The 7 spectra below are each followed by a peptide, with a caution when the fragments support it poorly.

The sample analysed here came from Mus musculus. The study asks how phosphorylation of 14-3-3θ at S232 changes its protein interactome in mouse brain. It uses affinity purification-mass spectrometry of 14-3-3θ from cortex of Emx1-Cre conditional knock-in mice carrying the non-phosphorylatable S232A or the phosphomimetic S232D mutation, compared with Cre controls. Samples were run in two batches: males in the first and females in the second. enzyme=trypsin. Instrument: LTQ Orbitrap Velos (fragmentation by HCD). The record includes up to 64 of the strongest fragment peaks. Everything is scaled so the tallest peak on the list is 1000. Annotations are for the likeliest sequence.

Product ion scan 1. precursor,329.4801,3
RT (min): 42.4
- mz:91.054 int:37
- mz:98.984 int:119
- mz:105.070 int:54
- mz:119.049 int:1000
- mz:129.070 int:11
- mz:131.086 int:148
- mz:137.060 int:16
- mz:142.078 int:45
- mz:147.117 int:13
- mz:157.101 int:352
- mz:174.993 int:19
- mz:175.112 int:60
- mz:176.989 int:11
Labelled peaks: none made
Best hit: no confident match

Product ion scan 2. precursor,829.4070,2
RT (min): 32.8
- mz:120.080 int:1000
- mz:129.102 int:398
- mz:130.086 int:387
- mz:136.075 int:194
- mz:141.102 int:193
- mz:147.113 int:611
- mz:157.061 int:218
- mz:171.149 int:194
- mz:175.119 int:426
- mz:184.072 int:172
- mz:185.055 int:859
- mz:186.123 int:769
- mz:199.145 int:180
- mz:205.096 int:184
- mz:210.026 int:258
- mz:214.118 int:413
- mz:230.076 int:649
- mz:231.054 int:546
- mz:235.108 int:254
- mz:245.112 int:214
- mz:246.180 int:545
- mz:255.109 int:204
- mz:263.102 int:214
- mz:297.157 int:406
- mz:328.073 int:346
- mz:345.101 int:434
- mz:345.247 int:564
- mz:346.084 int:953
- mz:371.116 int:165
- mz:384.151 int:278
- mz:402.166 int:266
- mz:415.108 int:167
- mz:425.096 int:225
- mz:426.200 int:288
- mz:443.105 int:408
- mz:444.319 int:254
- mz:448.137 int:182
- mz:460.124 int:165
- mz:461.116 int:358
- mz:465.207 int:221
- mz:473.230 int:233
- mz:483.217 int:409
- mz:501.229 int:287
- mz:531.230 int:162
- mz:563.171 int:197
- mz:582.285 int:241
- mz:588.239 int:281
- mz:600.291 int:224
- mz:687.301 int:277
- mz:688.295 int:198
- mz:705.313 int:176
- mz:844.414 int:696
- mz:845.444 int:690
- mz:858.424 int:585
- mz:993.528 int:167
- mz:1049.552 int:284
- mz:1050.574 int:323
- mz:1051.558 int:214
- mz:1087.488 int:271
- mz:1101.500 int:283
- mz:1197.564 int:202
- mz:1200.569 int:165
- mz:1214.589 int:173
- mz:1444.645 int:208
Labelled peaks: {"y_1+": 175.119, "y_7+": 844.414, "y_9+": 1101.500, "y_10+": 1214.589, "b_2+": 214.118, "y_10-NH3+": 1197.564, "b_3-H2O+": 297.157, "b_4-H2O+": 426.200, "a_2+": 186.123}
Best hit: NVTELNE[Methyl]PLSNEER (prob. 0.20); alternatively NVTELNEPLSNEE[Methyl]R (prob. 0.10); alternatively NVTELNEPLSNE[Methyl]ER (prob. 0.10)

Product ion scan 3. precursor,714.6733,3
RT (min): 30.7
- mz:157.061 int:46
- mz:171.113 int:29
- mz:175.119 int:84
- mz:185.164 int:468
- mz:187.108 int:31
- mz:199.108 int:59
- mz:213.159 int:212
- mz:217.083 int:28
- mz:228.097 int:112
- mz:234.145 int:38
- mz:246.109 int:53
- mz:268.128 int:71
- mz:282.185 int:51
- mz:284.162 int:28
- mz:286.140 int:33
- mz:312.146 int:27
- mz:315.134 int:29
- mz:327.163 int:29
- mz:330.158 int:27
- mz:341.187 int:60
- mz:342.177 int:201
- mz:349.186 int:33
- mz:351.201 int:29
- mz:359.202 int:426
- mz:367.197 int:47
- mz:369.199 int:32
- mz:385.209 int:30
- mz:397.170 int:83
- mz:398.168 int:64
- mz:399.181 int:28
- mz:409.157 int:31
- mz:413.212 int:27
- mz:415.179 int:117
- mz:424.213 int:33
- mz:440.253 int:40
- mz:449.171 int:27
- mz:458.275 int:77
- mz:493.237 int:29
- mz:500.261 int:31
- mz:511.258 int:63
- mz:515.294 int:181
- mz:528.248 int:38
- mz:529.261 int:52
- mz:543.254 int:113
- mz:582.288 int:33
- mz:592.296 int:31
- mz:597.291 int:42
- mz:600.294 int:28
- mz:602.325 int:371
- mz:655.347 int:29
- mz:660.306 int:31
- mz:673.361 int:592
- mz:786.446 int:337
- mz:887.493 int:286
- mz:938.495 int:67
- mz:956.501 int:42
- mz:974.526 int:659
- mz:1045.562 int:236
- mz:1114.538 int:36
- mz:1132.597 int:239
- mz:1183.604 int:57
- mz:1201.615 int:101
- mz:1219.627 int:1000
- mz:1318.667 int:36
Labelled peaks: {"b_6+": 673.361, "b_7+": 786.446, "b_8+": 887.493, "b_9+": 974.526, "b_10+": 1045.562, "b_11+": 1132.597, "b_6-H2O+": 655.347, "b_7-NH3++": 385.209, "SAS-H2O internal": 228.097, "SAS internal": 246.109}
Best hit: SRIQTSLTSASLGSADENSM[Oxidation]A (prob. 0.85)
Precursor mass error: +3.5 ppm | Source protein: Tuberin (Tsc2, Q61037) | Residues: 989-1009 | Organism: Mus musculus

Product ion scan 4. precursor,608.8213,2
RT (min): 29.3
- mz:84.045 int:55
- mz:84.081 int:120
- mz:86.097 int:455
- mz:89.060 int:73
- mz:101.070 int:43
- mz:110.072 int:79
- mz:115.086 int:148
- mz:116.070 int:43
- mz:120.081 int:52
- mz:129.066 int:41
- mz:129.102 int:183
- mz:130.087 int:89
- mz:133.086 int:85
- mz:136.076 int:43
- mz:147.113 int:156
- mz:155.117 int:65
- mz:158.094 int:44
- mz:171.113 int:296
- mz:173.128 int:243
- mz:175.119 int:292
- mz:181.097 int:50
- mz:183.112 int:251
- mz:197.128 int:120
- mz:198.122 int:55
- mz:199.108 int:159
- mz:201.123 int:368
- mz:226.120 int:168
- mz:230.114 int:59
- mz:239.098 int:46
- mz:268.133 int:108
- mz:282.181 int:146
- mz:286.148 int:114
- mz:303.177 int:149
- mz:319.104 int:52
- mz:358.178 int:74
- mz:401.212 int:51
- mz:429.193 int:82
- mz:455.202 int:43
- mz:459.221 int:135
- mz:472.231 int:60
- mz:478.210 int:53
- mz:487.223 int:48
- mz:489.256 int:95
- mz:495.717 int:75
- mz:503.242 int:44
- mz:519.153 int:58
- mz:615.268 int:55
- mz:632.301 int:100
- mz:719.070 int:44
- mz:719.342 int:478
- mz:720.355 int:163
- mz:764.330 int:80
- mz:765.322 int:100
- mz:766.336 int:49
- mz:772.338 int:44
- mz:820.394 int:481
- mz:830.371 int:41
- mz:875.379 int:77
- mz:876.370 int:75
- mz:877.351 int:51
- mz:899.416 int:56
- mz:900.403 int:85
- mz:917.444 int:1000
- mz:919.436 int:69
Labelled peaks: {"y_1+": 175.119, "y_2+": 303.177, "y_3+": 489.256, "y_5+": 719.342, "y_6+": 820.394, "y_7+": 917.444, "y_7++": 459.221, "b_2+": 201.123, "y_1-NH3+": 158.094, "y_2-NH3+": 286.148, "y_3-NH3+": 472.231, "b_2-H2O+": 183.112, "b_3-H2O+": 282.181, "a_2+": 173.128, "PT-CO internal": 171.113, "PT-H2O internal": 181.097, "VP internal": 197.128, "PT internal": 199.108, "PTSE[Methyl] internal": 429.193, "immonium Q-NH3": 84.045, "immonium L/I": 86.097, "immonium Q": 101.070}
Best hit: LSVPTSE[Methyl]WQR (prob. 0.90)
Precursor mass error: +2.7 ppm

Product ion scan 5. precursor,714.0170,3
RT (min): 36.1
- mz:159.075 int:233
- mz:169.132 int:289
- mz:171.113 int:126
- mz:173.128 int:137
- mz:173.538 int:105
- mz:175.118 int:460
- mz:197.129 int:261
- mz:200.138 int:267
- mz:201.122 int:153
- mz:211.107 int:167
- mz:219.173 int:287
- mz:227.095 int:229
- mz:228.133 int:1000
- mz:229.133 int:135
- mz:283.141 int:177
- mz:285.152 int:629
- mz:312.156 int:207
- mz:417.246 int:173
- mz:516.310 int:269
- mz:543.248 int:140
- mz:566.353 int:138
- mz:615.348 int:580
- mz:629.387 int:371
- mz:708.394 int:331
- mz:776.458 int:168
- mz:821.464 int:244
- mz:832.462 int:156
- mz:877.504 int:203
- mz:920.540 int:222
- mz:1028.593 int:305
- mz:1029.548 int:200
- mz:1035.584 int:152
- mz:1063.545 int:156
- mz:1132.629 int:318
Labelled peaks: {"y_1+": 175.118, "y_3+": 417.246, "y_4+": 516.310, "y_5+": 629.387, "y_6+": 776.458, "y_7+": 877.504, "b_2+": 159.075}
Best hit: SAEPNAM[Oxidation]AFAAGETFLVLER (prob. 0.80); alternatively SAEP[Oxidation]NAMAFAAGETFLVLER (prob. 0.10)
Source protein: NCK-interacting protein with SH3 domain (Nckipsd, Q9ESJ4) | Residues: 10-29 | Organism: Mus musculus

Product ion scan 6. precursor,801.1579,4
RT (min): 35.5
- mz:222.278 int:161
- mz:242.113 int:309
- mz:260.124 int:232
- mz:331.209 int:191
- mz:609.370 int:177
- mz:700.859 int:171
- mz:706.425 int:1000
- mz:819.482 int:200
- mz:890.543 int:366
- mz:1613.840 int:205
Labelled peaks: {"y_6+": 706.425, "b_13++": 700.859}
Best hit: LC[Carbamidomethyl]YLIGQHGASLSSYLQGMKEASSLVIM[Oxidation]K isolated at M+1 (prob. 0.25); alternatively LC[Carbamidomethyl]YLIGQHGASLSSYLQGM[Oxidation]KEASSLVIMK isolated at M+1 (prob. 0.05)

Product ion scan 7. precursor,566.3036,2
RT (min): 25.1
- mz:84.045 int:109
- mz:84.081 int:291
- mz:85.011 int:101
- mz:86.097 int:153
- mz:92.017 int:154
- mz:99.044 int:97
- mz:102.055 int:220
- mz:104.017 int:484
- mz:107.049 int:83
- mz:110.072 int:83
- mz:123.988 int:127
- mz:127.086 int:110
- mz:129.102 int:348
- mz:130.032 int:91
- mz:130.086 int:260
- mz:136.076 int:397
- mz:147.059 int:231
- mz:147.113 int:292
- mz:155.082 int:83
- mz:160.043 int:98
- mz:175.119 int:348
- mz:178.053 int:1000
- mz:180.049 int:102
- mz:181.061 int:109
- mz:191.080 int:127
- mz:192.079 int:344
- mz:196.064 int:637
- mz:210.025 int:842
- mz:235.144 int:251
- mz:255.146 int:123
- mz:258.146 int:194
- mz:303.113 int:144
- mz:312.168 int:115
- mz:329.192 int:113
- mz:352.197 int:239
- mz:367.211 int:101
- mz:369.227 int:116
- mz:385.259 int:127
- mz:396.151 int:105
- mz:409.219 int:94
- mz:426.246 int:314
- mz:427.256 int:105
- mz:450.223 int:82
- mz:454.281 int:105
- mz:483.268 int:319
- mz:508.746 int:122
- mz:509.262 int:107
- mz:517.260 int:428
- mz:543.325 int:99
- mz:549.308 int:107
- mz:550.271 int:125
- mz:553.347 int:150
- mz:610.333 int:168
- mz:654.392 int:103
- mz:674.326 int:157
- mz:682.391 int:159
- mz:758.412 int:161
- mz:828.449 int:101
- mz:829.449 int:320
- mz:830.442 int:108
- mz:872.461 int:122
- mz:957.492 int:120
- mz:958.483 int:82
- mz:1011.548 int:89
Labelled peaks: none made
Best hit: no reliable match